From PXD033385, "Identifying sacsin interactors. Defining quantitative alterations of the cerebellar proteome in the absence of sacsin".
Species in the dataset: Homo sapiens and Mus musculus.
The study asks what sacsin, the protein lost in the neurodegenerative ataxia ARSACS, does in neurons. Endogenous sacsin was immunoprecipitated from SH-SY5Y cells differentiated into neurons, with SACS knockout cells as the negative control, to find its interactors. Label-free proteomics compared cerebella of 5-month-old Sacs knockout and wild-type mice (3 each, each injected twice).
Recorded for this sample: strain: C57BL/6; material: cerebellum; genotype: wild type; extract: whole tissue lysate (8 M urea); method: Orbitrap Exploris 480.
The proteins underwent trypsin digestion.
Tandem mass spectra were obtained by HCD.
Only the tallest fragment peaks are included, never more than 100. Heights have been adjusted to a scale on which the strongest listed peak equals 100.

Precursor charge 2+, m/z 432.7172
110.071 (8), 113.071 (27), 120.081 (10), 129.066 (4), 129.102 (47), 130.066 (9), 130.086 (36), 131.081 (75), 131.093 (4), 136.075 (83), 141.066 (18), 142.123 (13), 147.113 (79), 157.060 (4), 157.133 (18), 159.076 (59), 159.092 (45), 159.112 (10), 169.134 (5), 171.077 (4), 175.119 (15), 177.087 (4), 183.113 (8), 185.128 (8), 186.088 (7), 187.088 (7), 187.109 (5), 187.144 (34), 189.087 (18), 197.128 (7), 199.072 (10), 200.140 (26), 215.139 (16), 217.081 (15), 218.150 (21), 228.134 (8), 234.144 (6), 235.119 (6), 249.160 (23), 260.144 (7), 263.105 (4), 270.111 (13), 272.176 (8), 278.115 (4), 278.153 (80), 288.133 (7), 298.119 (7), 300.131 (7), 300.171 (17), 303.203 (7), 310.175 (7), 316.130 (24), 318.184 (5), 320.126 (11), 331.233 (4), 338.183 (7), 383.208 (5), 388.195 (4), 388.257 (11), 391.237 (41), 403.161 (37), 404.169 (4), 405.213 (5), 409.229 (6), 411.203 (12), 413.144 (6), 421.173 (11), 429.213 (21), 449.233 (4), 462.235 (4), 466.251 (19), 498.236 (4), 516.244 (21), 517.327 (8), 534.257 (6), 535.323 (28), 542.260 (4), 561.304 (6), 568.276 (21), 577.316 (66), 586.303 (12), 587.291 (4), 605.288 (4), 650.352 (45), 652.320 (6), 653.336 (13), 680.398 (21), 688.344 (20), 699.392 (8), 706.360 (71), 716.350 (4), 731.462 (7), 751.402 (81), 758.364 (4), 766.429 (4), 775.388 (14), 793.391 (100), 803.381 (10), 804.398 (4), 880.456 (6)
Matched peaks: 147.113 y1 +K; 278.153 y2 +M; 391.237 y3 +L; 577.316 y4 +W; 706.360 y5 +E; 793.391 y6 +S; 159.076 b2 +AS; 129.102 y1-H2O; 130.086 y1-NH3; 260.144 y2-H2O; 688.344 y5-H2O; 775.388 y6-H2O; 388.195 y6-H2O++; 141.066 b2-H2O; 270.111 b3-H2O; 131.081 a2; 189.087 int(SE-CO); 199.072 int(SE-H2O); 217.081 int(SE); 272.176 int(WL-CO); 288.133 int(EW-CO); 298.119 int(EW-H2O); 300.171 int(WL); 316.130 int(EW); 403.161 int(SEW); 411.203 int(EWL-H2O); 429.213 int(EWL); 516.244 int(SEWL); 159.092 immonium W
Sequences that fit:
* ASEWLMK - 99%
Chemical formula: C39H61N9O11S | Calculated monoisotopic mass: 863.4211 Da | Mass error: -1.5 ppm | Bonds covered: 6 of 6 | Precursor neutral mass: 863.420 Da | Order not shown by the fragments: none
Likely co-fragmented peptide: ITDFGLAK, 2+, precursor 432.74. Ions: 215.139 b2; 218.150 y2; 331.233 y3; 388.257 y4; 534.257 b5; 535.323 y5; 650.352 y6; 751.402 y7